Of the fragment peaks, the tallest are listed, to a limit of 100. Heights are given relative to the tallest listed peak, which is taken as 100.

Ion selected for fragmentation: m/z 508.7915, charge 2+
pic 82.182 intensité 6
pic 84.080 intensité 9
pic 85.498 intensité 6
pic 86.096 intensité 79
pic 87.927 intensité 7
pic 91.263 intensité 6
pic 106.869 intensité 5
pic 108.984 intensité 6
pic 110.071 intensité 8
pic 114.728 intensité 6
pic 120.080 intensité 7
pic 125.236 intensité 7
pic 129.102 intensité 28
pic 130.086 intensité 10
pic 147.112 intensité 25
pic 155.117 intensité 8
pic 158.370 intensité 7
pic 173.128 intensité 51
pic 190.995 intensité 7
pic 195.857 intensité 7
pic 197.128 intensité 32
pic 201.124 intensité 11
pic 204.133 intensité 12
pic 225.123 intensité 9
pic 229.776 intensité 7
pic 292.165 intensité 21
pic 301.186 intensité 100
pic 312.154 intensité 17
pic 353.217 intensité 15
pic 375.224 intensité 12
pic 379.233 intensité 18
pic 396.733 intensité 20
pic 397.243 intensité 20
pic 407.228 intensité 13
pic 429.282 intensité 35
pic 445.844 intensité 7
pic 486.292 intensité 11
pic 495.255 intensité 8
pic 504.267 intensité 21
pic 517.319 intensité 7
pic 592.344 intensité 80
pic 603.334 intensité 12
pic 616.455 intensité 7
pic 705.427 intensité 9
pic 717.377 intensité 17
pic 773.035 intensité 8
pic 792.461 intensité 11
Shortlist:
- [Gln->pyro-Glu]-QISIYKPGK - 99%
Modifications: cyclisation to pyroglutamate on the N-terminus; Chemical formula: C48H77N11O13; Theoretical neutral mass: 1015.5702 Da; Explained intensity: 71%; Backbone bonds with an ion: 7 of 8; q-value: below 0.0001; Stretches of unproven order: Q1-I2
Ion assignments:
imm K-NH3	84.080
imm L/I	86.096
y1-H2O	129.102
y1-NH3	130.086
y1	147.112
internal IS-CO	173.128
a2	197.128
internal IS	201.124
y2	204.133
b2	225.123
internal YK	292.165
y3	301.186
b3	312.154
y6²⁺	353.217
y7²⁺	396.733
b7²⁺	407.228
y4	429.282
y5	592.344
y6	705.427
y7	792.461
Another precursor seems to contribute: EGLNVELDK, 2+, precursor 508.77. Ions: y3 375.224, y4 504.267, y5 603.334, y6 717.377

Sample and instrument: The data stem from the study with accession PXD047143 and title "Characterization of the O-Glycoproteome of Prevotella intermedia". Source species: Prevotella intermedia ATCC 25611 = DSM 20706. Digestion enzyme: trypsin. MS used: Orbitrap Fusion Lumos.